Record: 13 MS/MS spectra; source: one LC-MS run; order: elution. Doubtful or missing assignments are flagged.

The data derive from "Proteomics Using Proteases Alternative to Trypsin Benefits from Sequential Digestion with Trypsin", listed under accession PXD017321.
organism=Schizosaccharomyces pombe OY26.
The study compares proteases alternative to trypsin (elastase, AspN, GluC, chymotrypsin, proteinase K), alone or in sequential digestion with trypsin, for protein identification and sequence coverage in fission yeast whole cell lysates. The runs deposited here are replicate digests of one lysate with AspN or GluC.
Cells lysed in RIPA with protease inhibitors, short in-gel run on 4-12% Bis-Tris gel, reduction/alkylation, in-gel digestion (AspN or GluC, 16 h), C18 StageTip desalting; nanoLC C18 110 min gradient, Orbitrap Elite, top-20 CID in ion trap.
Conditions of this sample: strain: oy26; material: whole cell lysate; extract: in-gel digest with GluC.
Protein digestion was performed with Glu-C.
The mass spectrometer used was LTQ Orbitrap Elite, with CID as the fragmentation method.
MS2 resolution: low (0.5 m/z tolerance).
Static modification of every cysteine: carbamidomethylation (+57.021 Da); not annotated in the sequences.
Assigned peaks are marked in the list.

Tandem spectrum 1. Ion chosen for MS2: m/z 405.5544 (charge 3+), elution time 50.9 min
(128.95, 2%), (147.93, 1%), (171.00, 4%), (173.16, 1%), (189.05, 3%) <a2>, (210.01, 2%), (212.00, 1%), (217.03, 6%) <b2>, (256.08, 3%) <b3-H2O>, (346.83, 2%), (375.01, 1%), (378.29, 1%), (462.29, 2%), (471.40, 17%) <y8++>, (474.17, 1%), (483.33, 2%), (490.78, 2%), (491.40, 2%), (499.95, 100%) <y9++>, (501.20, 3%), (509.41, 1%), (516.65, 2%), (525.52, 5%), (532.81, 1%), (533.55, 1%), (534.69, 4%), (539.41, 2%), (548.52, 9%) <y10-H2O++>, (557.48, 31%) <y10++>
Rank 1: TDGPRLLRGTE
Assignment confidence: 99%

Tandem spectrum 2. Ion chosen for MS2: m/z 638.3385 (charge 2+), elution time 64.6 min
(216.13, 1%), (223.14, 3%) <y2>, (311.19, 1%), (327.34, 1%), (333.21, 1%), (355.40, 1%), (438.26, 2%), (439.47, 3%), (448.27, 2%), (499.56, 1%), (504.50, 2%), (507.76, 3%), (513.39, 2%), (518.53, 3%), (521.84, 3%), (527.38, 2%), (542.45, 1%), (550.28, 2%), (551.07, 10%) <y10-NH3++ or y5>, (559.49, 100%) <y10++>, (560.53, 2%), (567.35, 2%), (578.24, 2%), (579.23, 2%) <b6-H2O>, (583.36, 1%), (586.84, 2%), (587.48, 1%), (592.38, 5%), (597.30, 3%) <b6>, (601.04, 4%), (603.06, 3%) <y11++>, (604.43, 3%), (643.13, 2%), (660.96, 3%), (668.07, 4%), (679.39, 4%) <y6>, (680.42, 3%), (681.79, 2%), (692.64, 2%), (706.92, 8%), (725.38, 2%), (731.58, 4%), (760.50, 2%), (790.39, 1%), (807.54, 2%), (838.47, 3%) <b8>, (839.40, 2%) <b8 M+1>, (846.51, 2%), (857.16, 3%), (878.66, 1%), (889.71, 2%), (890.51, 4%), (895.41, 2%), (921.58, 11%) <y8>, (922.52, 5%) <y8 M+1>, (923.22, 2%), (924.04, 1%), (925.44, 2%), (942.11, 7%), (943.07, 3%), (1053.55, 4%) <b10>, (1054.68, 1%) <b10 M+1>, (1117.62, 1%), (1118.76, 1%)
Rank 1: ASPVNQKLSQFG
Assignment confidence: 99%

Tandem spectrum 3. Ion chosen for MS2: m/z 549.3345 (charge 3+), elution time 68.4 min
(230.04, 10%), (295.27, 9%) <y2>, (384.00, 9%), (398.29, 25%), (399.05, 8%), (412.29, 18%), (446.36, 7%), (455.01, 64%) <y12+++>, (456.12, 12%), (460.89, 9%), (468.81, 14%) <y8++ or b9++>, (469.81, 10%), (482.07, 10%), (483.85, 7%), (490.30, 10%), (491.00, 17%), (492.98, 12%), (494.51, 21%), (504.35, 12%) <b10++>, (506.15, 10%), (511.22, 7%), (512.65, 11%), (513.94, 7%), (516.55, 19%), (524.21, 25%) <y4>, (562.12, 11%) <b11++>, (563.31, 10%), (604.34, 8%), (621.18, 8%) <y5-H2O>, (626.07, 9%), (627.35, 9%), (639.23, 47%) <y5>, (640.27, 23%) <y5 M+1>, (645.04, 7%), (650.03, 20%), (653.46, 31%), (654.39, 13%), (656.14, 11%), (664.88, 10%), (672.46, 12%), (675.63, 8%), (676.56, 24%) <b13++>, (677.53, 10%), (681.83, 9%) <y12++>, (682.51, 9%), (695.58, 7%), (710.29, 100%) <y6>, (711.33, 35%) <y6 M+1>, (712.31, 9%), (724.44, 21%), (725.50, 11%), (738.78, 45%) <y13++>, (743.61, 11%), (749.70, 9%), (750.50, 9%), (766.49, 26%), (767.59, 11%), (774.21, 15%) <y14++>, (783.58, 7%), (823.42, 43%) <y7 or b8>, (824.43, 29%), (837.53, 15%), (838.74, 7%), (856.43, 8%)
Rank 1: VALKKGIIIADTKFE
Assignment confidence: 99%

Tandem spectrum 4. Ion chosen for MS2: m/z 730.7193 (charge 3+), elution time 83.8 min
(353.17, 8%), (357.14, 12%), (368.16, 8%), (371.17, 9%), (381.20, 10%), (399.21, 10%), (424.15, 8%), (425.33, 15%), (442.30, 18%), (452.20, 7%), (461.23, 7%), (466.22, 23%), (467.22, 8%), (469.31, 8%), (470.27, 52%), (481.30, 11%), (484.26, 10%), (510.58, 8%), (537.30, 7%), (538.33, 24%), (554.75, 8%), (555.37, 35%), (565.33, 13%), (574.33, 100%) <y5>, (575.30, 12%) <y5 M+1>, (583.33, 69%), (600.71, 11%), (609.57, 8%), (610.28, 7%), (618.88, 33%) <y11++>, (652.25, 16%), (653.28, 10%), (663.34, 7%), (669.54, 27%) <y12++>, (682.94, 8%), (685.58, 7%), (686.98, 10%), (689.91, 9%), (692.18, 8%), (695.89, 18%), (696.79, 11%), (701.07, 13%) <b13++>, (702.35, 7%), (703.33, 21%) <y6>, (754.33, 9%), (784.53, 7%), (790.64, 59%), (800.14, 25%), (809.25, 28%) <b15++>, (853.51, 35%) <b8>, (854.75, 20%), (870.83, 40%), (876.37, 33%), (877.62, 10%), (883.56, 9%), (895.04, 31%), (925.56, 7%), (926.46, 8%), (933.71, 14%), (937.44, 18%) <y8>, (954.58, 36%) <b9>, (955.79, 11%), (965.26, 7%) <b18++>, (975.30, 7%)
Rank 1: LDNLKGLVTPTTFSEPSQRS
Assignment confidence: 90%

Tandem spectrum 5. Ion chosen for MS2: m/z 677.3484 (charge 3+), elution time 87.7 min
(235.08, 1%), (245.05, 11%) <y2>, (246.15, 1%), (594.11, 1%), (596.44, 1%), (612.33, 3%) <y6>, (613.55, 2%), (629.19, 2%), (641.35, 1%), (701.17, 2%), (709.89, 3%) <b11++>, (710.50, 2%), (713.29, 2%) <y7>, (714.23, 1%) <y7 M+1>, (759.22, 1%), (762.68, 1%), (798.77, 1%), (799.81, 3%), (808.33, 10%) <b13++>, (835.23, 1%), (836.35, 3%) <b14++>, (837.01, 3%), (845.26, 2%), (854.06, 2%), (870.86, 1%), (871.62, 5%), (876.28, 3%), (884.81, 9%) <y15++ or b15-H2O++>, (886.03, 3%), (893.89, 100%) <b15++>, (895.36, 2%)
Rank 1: YVLKYKDYLMTPVGNPE
Assignment confidence: 90%

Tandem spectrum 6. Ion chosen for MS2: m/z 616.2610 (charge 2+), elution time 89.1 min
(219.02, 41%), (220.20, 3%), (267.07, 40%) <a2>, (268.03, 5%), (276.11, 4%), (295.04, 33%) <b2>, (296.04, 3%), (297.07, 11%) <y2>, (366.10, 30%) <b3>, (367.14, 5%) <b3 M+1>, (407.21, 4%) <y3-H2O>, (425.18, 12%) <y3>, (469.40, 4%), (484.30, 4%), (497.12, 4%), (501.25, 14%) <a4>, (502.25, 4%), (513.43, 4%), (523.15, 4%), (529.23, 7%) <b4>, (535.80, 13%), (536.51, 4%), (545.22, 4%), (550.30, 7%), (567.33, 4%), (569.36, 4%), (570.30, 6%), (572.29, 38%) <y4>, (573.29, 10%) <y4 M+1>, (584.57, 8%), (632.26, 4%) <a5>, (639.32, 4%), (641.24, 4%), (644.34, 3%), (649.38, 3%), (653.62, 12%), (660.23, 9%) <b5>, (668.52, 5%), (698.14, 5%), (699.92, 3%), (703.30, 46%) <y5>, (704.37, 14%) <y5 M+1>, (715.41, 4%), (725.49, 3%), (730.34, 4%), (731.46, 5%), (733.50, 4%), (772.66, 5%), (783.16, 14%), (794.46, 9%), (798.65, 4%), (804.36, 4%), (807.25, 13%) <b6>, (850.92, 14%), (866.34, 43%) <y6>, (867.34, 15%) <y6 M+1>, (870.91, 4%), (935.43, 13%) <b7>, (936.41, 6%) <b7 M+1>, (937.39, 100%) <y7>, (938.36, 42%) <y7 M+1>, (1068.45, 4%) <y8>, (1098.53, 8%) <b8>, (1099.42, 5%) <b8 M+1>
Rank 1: YMAYMFKYD
Assignment confidence: 99%

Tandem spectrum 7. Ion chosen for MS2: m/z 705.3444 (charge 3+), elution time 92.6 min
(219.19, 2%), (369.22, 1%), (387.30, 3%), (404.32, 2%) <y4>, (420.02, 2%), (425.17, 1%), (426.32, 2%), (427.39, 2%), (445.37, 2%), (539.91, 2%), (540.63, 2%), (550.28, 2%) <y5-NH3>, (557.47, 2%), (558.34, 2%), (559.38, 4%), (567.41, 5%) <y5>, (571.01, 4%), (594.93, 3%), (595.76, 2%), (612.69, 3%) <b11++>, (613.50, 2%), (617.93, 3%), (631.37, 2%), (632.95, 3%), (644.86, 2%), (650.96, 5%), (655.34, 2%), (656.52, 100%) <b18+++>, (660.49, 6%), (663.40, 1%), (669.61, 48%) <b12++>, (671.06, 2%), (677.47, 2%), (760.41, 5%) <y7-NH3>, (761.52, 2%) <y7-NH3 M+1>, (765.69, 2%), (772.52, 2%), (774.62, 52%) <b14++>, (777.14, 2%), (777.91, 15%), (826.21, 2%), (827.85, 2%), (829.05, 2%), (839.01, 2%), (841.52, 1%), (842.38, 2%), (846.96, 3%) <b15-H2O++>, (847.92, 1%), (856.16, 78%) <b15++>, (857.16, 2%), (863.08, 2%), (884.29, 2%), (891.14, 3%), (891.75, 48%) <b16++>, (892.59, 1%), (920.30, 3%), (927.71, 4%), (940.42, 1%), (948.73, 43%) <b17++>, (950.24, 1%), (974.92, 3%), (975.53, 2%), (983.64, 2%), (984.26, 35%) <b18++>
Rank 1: KN(+0.98)GTPISSWHDIPLYANAE
Assignment confidence: 70%

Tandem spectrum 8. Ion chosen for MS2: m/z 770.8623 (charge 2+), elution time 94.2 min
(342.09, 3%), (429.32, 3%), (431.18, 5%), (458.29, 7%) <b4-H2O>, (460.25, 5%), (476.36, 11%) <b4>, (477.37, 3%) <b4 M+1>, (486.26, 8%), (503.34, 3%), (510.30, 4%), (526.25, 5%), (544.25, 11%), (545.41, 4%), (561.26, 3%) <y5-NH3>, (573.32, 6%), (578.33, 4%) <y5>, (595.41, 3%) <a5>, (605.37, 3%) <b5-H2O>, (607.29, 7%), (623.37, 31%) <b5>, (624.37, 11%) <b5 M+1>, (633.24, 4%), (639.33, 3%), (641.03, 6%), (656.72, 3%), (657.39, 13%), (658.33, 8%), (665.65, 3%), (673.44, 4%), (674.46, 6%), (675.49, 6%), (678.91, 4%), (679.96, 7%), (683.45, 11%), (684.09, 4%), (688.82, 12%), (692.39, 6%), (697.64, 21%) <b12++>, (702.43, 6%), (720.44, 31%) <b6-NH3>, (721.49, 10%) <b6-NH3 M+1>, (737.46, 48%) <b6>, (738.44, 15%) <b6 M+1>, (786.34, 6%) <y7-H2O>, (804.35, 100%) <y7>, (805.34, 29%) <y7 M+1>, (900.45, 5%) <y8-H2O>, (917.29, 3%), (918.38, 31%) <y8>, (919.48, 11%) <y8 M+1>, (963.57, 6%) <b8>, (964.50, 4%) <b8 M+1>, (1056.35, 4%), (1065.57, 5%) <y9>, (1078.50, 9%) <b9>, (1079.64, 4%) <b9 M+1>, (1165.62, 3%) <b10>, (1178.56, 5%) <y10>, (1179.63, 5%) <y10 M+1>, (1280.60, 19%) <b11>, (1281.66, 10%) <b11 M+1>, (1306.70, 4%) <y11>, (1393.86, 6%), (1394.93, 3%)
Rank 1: SFKIFNPEDSDLE
Assignment confidence: 99%

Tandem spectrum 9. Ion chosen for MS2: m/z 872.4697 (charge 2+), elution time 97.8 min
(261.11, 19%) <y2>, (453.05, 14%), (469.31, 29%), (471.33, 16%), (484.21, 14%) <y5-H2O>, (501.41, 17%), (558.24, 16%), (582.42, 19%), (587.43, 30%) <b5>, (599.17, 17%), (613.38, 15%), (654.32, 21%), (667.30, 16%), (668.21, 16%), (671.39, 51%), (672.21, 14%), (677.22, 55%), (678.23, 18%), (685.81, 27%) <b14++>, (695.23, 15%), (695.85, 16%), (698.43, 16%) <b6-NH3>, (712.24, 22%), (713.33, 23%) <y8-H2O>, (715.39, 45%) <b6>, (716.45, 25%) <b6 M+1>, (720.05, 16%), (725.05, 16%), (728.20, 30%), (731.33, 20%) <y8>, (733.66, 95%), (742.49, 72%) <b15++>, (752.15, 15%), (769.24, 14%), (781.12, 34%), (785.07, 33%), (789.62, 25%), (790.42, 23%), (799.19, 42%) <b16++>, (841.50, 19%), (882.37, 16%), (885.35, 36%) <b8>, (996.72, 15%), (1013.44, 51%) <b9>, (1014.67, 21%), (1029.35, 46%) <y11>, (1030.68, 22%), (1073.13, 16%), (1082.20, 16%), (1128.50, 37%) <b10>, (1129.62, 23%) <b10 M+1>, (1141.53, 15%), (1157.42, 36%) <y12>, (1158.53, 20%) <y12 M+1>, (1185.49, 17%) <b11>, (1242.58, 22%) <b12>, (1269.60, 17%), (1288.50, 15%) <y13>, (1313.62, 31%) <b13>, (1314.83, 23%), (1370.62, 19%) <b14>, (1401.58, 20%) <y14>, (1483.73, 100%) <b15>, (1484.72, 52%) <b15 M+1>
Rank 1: TIKIMQGLQN(+0.98)GGAGIIE
Assignment confidence: 98%

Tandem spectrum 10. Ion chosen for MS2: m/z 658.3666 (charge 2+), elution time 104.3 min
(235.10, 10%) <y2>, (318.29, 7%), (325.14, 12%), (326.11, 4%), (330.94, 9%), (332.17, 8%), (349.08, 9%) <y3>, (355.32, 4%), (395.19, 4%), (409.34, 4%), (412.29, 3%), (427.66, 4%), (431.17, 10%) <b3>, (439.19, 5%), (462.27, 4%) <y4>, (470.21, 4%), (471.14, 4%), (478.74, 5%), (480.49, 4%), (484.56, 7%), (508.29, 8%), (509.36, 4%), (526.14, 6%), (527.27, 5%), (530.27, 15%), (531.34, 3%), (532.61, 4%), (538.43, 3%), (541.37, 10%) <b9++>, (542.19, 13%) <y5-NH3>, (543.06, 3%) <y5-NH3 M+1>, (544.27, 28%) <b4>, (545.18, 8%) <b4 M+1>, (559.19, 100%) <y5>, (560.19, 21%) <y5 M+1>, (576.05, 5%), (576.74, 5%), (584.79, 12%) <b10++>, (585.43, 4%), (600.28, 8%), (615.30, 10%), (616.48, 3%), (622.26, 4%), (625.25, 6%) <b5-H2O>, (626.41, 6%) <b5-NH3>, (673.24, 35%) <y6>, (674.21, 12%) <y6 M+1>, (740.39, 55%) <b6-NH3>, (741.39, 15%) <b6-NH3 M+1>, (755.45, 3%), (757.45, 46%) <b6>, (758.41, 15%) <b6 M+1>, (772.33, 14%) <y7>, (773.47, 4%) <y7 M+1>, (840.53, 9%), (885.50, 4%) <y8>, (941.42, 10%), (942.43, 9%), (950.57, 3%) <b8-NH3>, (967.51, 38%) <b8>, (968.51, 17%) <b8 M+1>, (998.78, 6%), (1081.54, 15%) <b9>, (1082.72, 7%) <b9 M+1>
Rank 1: (+26.02)-YKIIVNPINSE
Assignment confidence: 80%

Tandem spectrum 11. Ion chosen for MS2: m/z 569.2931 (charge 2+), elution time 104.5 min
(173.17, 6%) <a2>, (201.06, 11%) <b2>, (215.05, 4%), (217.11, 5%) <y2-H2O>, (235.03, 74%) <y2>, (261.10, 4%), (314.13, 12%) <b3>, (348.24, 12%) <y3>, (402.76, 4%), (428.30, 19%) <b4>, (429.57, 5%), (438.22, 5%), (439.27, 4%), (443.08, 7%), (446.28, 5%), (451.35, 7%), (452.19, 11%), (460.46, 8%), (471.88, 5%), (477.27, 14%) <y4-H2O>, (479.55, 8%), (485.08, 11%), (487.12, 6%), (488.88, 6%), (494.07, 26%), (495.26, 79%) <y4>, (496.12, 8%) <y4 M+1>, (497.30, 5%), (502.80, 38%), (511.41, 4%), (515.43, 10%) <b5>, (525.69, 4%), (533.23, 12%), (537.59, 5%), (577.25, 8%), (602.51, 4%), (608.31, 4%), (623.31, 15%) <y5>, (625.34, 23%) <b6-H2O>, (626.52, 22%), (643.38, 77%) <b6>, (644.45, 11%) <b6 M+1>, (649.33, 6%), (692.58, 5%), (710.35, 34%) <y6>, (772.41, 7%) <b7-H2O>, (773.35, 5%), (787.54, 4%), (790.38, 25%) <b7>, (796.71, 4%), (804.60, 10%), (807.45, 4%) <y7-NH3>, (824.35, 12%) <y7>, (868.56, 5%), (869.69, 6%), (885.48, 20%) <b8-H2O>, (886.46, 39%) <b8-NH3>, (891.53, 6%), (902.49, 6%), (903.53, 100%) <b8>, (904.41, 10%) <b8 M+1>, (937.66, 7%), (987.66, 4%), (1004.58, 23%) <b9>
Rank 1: SLLNSQFITD
Assignment confidence: 99%

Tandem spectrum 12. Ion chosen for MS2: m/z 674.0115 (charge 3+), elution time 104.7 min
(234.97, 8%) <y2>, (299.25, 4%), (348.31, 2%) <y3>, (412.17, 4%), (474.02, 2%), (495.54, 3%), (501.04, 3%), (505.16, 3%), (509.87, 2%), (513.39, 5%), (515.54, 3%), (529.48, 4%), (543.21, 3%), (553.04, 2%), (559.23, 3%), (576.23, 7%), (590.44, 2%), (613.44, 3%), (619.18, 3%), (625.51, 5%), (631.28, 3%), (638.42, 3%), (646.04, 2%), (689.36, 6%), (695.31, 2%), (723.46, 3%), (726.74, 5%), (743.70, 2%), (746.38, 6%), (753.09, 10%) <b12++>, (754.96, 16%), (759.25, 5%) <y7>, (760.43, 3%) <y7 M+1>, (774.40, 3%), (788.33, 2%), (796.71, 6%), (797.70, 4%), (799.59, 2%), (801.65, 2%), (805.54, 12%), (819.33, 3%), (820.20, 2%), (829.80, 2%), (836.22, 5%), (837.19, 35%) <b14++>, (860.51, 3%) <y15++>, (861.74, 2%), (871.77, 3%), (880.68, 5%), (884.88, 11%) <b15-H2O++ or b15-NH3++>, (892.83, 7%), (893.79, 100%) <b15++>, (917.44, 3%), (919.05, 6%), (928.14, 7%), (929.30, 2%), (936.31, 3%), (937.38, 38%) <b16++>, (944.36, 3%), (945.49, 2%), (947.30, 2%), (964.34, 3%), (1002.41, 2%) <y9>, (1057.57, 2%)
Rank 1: WNKLN(+0.98)LFTGWKDPALSE
Assignment confidence: 60%
Could also be: WN(+0.98)KLNLFTGWKDPALSE (25%)
Same sequence; the site is what is uncertain.

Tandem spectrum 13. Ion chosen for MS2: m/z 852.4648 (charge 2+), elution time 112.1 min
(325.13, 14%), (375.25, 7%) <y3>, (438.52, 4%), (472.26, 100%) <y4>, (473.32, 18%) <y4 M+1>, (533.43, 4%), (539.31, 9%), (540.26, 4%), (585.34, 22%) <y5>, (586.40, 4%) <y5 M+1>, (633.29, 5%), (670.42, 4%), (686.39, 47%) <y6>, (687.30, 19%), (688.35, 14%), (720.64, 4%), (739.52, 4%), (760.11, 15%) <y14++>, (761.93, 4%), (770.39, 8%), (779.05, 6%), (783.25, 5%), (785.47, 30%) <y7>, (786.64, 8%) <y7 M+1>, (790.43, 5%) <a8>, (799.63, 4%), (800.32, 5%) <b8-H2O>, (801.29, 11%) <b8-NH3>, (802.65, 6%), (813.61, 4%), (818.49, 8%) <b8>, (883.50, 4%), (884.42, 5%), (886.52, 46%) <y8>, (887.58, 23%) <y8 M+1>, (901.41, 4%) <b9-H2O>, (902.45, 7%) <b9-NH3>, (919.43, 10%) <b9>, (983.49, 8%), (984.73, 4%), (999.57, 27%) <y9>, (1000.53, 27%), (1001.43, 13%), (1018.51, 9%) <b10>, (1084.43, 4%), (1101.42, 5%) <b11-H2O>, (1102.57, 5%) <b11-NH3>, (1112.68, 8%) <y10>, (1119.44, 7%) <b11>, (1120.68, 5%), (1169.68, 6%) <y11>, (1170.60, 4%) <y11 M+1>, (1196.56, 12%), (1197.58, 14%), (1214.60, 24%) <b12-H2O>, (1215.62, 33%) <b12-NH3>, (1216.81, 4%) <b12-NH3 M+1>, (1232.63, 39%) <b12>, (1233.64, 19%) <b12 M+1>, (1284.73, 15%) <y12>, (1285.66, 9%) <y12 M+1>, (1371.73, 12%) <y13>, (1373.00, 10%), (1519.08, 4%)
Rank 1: ANFSN(+0.98)GLLTVTLPKVE
Assignment confidence: 98%